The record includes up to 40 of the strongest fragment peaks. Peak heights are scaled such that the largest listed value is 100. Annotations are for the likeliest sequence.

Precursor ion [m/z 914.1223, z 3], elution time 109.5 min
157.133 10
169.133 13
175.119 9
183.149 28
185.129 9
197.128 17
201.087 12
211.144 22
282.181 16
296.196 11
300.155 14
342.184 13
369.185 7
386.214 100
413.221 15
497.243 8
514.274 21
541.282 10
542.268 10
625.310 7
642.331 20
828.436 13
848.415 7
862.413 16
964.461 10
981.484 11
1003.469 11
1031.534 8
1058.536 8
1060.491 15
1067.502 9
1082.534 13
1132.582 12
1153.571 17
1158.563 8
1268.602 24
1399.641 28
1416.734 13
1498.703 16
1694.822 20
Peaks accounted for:
- 386.21: y(4)
- 1399.64: y(13)
- 183.15: int(LP-CO)
- 1268.60: y(12)
- 211.14: int(LP)
- 514.27: y(5)
- 1694.82: y(16)
- 642.33: y(6)
- 1153.57: y(11)
- 197.13: int(PV)
- 1498.70: y(14)
- 282.18: b(3)
- 413.22: int(PIMA)
- 1082.53: y(10)
- 169.13: int(PV-CO)
- 828.44: y(8)
- 342.18: int(PIM)
- 981.48: y(9)
- 296.20: int(PVV)
- 964.46: y(9)-NH3
- 541.28: int(PIMAQ)
- 157.13: a(2)
- 542.27: int(PVVMD)
- 175.12: y(1)
- 185.13: b(2)
- 497.24: y(5)-NH3
- 625.31: y(6)-NH3
- 369.19: y(4)-NH3
Possible peptides:
1. ALPIMAQTGYPVVMDATH(ox)SVQQPGGR	near certain
Formula: C118H190N34O37S2
Calculated mass: 2739.3473 Da
Protein match: 2-dehydro-3-deoxyphosphooctonate aldolase (kdsA, Q5LUV5)
Protein positions: 181-206
Protein's organism: Ruegeria pomeroyi

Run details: The study's record names Alteromonas macleodii and Ruegeria pomeroyi DSS-3. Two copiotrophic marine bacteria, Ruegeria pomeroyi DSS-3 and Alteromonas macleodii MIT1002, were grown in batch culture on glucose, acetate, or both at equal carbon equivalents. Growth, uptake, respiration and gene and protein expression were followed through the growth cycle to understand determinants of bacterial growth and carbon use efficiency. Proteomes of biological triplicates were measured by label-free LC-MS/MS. Conditions of this sample: strain: DSS-3; material: cells; medium: glucose + acetate. Protease used: trypsin. The spectra were recorded on Orbitrap Fusion.